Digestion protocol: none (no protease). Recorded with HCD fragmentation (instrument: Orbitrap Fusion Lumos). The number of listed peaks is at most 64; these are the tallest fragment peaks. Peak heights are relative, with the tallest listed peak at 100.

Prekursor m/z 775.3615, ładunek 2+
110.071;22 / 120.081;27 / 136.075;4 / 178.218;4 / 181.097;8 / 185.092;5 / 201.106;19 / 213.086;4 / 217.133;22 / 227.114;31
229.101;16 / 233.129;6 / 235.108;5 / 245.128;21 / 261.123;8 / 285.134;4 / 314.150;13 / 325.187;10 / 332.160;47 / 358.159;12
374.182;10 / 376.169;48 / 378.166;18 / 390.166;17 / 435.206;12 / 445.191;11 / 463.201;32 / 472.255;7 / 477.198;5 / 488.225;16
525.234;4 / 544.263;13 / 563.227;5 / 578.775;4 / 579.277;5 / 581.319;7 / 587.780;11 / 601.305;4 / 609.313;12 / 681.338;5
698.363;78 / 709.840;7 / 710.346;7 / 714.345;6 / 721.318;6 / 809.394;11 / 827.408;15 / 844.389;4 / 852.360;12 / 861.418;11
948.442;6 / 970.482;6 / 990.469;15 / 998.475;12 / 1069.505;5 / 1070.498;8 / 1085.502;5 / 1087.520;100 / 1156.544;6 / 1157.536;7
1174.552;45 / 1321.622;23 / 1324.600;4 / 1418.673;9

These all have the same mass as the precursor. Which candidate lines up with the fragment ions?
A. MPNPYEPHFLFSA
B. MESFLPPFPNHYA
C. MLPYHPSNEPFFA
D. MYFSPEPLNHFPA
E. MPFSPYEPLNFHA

Which one? E, MPFSPYEPLNFHA. Matched b and y ions per candidate: 4 for A, 2 for B, 3 for C, 4 for D and 18 for E.

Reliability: 0.99
Fragment ions:
ion	m/z
y2	227.114
y3	374.182
y4	488.225
y5	601.305
y6	698.363
y7	827.408
y8	990.469
y9	1087.520
y9^2	544.263
y10	1174.552
y10^2	587.780
y11	1321.622
y12	1418.673
y12^2	709.840
b2	229.101
b3	376.169
b4	463.201
b7	852.360
y6-NH3	681.338
y7-H2O	809.394
y9-H2O	1069.505
y9-NH3	1070.498
y10-H2O	1156.544
y10-NH3	1157.536
y10-H2O^2	578.775
b3-H2O	358.159
b4-H2O	445.191
a2	201.106
a4	435.206
int(SP)	185.092
int(PF-CO)	217.133
int(PY-CO)	233.129
int(FS)	235.108
int(PF)	245.128
int(PY)	261.123
int(FH)	285.134
int(PFS-H2O)	314.150
int(PLN)	325.187
int(PFS)	332.160
int(PYE)	390.166
int(PLNF)	472.255
int(SPYE)	477.198
int(PLNFH)	609.313
int(PYEPLN)	714.345
int(PFSPYE)	721.318
immonium H	110.071
immonium F	120.081
immonium Y	136.075
y10-H2O^2 iso1	579.277
y12^2 iso1	710.346